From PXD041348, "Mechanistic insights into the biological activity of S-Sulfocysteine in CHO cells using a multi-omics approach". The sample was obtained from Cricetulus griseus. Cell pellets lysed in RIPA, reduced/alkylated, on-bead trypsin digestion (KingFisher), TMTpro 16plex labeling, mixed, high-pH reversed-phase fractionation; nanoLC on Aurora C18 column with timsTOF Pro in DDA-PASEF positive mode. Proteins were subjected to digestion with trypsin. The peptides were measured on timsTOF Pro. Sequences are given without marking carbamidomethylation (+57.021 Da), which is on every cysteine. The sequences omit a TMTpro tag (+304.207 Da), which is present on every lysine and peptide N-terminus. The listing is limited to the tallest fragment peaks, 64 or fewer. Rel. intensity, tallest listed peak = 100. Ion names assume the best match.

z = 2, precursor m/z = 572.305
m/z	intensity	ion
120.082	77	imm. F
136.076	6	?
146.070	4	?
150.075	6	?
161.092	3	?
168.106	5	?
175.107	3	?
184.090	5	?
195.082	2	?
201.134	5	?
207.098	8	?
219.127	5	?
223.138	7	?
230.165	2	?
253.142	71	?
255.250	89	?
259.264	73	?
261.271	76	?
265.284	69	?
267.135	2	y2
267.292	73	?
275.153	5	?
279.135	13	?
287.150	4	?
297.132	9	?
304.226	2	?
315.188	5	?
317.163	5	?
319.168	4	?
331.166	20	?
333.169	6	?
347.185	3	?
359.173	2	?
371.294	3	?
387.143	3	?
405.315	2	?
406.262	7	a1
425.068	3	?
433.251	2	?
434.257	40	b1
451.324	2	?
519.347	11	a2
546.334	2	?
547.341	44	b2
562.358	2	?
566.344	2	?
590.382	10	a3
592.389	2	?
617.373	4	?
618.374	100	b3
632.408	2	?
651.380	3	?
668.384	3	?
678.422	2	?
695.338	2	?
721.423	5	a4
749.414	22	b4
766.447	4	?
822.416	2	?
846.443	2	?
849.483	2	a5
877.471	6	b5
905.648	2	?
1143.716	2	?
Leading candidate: ELAMQTF
Match probability: 85%
Elemental formula: C45[13C]7H83N9[15N]2O15S
Theoretical neutral mass: 1142.5966 Da
Backbone bonds with an ion: 5 of 6
Observed mass: 1142.595 Da
Termini: one end was not made by the enzyme